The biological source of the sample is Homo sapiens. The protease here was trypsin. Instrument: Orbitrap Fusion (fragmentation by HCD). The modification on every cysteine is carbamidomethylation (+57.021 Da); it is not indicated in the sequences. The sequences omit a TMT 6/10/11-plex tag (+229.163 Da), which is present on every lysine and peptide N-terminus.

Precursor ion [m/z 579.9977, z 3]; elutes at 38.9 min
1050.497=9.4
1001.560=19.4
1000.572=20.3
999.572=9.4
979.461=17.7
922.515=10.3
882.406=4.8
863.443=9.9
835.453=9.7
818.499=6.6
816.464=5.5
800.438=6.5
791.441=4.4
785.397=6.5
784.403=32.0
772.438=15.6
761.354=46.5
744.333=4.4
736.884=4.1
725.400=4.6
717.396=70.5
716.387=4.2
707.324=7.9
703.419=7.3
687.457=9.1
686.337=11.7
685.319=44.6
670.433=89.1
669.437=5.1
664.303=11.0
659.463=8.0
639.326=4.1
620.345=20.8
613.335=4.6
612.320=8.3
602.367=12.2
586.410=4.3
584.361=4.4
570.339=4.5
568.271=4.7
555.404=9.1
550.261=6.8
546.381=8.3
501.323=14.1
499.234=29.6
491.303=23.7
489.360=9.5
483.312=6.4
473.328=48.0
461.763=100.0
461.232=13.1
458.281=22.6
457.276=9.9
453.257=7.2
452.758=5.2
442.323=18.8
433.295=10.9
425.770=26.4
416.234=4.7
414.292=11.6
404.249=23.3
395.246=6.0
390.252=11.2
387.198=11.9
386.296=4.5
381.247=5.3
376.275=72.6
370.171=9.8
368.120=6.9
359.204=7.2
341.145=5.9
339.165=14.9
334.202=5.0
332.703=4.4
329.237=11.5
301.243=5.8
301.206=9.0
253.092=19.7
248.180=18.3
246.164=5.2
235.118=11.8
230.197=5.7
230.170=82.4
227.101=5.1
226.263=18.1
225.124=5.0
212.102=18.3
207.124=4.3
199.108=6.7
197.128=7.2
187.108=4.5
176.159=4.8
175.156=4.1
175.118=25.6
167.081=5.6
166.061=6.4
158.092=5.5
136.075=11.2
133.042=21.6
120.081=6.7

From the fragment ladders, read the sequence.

Since the precursor at m/z 579.9977 has charge 3+, its neutral mass is 1736.971 Da.

y ions read from the C-terminal end; the starting point is water plus a proton (19.018):
y1 376.275: +357.257 = K(+229.16)
y2 491.303: +115.028 = D
y3 620.345: +129.042 = E
y4 717.396: +97.051 = P
y5 816.464: +99.068 = V
Subtracting the last y ion from MH+: 921.51 = a gap (residues unknown)

b series read N-terminus first; origin at a proton (1.007):
b1 329.237: +328.230 = V with the terminal +229.16
b2 442.323: +113.086 = L/I
b3 555.404: +113.081 = L/I
b4 670.433: +115.029 = D
b6 922.515: +252.082 = tentatively D + H, order unknown

Together the steps give VLLD{252.082}VPEDK, with each open stretch written as its mass. I and L are not distinguished.

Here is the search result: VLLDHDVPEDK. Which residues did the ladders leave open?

252.082 Da is HD, whose residues add up to 252.086.
The peptide's calculated mass is 1736.971 Da.

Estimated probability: 99%
Fragment annotation: 376.28: y1; 491.30: y2; 620.35: y3; 717.40: y4; 359.20: y4++; 816.46: y5; 329.24: b1; 442.32: b2; 555.40: b3; 670.43: b4; 404.25: b5++; 922.52: b6; 461.76: b6++; 395.25: b5-H2O++; 452.76: b6-H2O++; 301.24: a1; 368.12: DHD internal; 230.17: intact tag